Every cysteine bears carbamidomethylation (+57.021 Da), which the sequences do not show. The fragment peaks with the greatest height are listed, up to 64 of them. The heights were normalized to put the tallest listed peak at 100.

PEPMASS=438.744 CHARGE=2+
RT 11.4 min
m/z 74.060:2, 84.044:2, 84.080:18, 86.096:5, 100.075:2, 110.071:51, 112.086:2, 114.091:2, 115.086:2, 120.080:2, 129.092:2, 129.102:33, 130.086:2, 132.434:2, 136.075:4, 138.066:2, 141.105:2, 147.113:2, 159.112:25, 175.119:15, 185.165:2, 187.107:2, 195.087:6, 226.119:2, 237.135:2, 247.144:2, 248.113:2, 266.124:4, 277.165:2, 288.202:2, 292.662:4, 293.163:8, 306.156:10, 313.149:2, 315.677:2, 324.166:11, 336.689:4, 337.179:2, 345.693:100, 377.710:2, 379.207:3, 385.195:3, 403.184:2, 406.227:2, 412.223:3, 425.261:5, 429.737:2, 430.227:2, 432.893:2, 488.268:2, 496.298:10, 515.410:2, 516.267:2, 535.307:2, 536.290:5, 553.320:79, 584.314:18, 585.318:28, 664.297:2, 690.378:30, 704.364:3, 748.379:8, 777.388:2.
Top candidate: SVHGAHLR
How sure: 0.99
PTMs: none | Calculated mass: 875.4726 Da | Cleavages seen: 6 of 7 | Protein match: Acetyl-coenzyme A synthetase (TGME49_266640, A0A125YT21) | Residues: 534-541 | Order not fixed by the main ion series: S1-V2
What each peak is:
345.693  y6(2+)
553.320  y5
110.071  imm. H
690.378  y6
159.112  a2
175.119  y1
324.166  b3
306.156  b3-H2O
496.298  y4
195.087  int HG
536.290  y5-NH3
86.096  imm. L/I
425.261  y3
266.124  int HGA
379.207  int GAHL
187.107  b2
237.135  int VH
403.184  int HGAH
337.179  y6-NH3(2+)
288.202  y2
430.227  p-NH3(2+)
429.737  p-H2O(2+)
277.165  y5(2+)
112.086  imm. R-NH3

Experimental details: Organism(s): Toxoplasma gondii ME49. Experimental condition: strain: ME49; extract: in-gel tryptic digest. Enzyme used for proteolysis: trypsin. MS/MS acquired on Orbitrap Eclipse.